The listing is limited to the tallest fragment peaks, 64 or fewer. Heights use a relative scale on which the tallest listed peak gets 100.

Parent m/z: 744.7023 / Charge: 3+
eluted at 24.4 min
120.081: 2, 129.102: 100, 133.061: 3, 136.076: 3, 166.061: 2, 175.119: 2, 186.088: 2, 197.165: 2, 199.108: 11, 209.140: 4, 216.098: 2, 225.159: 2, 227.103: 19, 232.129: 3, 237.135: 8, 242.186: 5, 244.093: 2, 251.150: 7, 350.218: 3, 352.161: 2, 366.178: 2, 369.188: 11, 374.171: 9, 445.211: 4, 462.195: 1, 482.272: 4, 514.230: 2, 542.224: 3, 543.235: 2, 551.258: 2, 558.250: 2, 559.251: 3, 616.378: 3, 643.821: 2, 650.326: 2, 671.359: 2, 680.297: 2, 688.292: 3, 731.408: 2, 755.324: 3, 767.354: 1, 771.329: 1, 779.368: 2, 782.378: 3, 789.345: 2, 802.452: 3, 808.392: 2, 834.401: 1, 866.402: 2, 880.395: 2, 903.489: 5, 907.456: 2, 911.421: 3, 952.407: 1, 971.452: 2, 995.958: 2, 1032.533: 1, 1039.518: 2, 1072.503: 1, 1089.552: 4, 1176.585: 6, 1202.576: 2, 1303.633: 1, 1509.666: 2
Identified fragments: 133.061 y1+, 232.129 y2+, 369.188 y3+, 482.272 y4+, 782.378 y7+, 911.421 y8+, 1039.518 y9+, 1202.576 y10+, 1303.633 y11+, 995.958 y17++, 242.186 b2+, 352.161 y3-NH3+, 225.159 b2-NH3+, 120.081 imm(F), 136.076 imm(Y)
Proposed peptides:
1. IKPEFANETYKEGQDIHVN	secure, 99%
Mods: none
Molecular formula: C99H150N26O33
Calculated mass: 2231.0859 Da
Precursor mass error: -0.4 ppm
Explained intensity: 16%
Cleavages seen: 10 of 18
Source protein: 6-phosphogluconate dehydrogenase, decarboxylating (AA0117_g11404, A0A177D5X7)
Measured neutral mass: 2231.085 Da
Specificity: one end was not made by the enzyme

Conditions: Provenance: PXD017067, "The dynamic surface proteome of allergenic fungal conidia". The sample: organism: Alternaria alternata; material: resting conidia. Protease: trypsin. The instrument was Q Exactive.